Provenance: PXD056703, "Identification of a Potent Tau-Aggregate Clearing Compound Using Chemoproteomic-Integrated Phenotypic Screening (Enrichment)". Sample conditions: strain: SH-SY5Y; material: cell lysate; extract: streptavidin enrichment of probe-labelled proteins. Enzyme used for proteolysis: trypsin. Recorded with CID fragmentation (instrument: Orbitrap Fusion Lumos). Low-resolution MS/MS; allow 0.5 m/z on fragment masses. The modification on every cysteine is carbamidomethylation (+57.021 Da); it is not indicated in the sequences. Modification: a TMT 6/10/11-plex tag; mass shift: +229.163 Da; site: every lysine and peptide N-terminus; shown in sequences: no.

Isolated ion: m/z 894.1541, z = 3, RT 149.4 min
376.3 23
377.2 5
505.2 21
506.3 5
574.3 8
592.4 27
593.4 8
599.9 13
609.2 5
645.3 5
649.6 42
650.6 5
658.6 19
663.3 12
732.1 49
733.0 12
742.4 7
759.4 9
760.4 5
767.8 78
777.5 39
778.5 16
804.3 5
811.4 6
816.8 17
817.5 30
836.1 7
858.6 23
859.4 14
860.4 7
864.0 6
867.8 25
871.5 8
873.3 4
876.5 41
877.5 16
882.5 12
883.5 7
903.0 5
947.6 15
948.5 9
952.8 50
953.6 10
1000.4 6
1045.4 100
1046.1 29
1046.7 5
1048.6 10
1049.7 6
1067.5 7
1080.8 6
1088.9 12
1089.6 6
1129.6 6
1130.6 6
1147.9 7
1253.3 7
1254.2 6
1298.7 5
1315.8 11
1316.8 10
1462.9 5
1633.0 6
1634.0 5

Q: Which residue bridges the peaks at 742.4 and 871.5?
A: Delta = 129.1; match: glutamate (E) (residue mass 129.0).

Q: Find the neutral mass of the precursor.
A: Result 2679.440 Da; calc: (m/z − 1.00728) × 3.

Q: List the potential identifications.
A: IQSALEEESVFAVTAVNASEK, very strong

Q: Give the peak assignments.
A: 376.3 -> y1+; 377.2 -> y1+ isotope; 505.2 -> y2+; 506.3 -> y2+ isotope; 574.3 -> y3-H2O+ or y9++; 592.4 -> y3+; 593.4 -> y3+ isotope; 645.3 -> y4-H2O+; 649.6 -> b10-H2O++; 658.6 -> b10++; 663.3 -> y4+; 732.1 -> b11++; 742.4 -> b5+; 759.4 -> y5-H2O+; 767.8 -> b12++; 777.5 -> y5+; 778.5 -> y5+ isotope; 816.8 -> b13++; 858.6 -> b14-H2O++; 867.8 -> b14++; 871.5 -> b6+; 876.5 -> y6+; 877.5 -> y6+ isotope; 903.0 -> b15++; 947.6 -> y7+; 948.5 -> y7+ isotope; 952.8 -> b16++; 1045.4 -> b18++; 1048.6 -> y8+; 1049.7 -> y8+ isotope; 1088.9 -> b19++; 1129.6 -> b8+; 1298.7 -> b10-NH3+; 1315.8 -> b10+; 1316.8 -> b10+ isotope; 1462.9 -> b11+